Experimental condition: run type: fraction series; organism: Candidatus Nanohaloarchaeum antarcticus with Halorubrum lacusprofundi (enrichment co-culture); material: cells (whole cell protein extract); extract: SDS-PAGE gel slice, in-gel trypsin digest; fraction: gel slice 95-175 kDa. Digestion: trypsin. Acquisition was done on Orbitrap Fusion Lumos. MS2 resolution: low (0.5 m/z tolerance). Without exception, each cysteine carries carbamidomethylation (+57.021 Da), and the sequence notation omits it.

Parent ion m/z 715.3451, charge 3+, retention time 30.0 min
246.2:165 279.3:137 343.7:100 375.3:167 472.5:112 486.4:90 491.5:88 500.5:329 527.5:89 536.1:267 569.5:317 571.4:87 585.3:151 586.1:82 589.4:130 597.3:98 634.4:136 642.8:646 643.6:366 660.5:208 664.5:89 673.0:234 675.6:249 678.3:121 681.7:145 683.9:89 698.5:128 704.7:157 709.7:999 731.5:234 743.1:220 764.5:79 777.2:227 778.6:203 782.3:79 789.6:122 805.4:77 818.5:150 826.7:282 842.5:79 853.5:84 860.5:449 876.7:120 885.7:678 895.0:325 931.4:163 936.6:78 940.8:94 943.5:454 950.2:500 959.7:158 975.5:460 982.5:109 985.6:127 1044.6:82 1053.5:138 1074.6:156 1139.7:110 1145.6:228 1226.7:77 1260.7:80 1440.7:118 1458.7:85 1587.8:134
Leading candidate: ERRDELAEAVDEAAVDEAR
Assignment confidence: confident, 99%
PTMs: none
Precursor mass error: -0.3 ppm
Intensity explained: 61%
Order taken from the database: E1-D4, L6-E8, V15-D16
Interpreted peaks: parent-18^3 709.7 | b16^2 885.7 | b11^2 642.8 | b17^2 950.2 | y9 975.5 | y8 860.5 | b8^2 500.5 | b9^2 536.1 | y7 731.5 | y11 1145.6 | b13^2 743.1 | y6 660.5 | b14^2 778.6 | y3 375.3 | y2 246.2 | y10 1074.6 | b10^2 585.3 | b9-17 1053.5 | b4^2 279.3 | y15 1587.8 | y5 589.4 | b12-18^2 698.5 | b18^2 985.6 | b16-18^2 876.7 | y14-18 1440.7 | b8-17 982.5 | b5^2 343.7 | y13-18^2 664.5 | y5-18 571.4 | y14 1458.7 | b7-17 853.5 | y8-18 842.5